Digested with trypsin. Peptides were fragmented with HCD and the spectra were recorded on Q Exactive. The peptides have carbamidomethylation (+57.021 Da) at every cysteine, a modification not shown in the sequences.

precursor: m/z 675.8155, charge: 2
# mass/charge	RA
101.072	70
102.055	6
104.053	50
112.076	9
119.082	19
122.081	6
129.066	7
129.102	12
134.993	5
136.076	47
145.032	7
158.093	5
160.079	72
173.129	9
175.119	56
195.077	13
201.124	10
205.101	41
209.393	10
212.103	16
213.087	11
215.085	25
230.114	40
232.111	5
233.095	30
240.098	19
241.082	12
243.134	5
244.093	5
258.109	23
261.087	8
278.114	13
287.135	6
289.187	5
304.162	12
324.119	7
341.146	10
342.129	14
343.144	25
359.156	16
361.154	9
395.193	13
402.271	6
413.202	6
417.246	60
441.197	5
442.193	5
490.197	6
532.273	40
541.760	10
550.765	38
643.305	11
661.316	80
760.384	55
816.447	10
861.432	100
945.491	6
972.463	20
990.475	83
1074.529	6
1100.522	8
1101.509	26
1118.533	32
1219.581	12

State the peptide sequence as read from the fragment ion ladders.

For the precursor at m/z 675.8155 in charge state 2+, the neutral mass is 1349.616 Da.

Series: y; read from: C-terminus; start: water plus a proton (19.018):
y1 175.119: +156.101 = R
y2 304.162: +129.043 = E
y3 417.246: +113.084 = L/I
y4 532.273: +115.027 = D
y5 661.316: +129.043 = E
y6 760.384: +99.068 = V
y7 861.432: +101.048 = T
y8 990.475: +129.043 = E
y9 1118.533: +128.058 = Q
y10 1219.581: +101.048 = T
End of the y ladder to MH+: 131.04 = M

b ions: N-terminus first, starting mass one proton (1.007):
b2 233.095: +232.088 = maybe M + T; order not shown
b3 361.154: +128.059 = Q
b4 490.197: +129.043 = E

Match: MTQETVEDLER, calculated mass 1349.613 Da. Note that the steps do not separate L from I.

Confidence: 99%
Explained peaks: 861.432 y7; 990.475 y8; 661.316 y5; 101.072 immonium Q; 417.246 y3; 175.119 y1; 760.384 y6; 104.053 immonium M; 205.101 a2; 230.114 internal TQ; 532.273 y4; 550.765 y9-18^2; 1118.533 y9; 233.095 b2; 1101.509 y9-17; 343.144 b3-18; 215.085 b2-18; 258.109 internal QE; 972.463 y8-18; 240.098 internal QE-18; 212.103 internal TQ-18; 359.156 internal TQE; 1219.581 y10; 304.162 y2; 643.305 y5-18; 341.146 internal TQE-18; 201.124 internal TV; 173.129 internal TV-28; 361.154 b3; 1100.522 y9-18; 490.197 b4; 102.055 immonium E; 287.135 y2-17; 158.093 y1-17; 243.134 internal LE
Further peaks fit a co-eluting peptide: YNEEGDIELAAK (2+, m/z 676.32): 278.114 b2; 289.187 y3; 402.271 y4; 816.447 y8; 945.491 y9; 1074.529 y10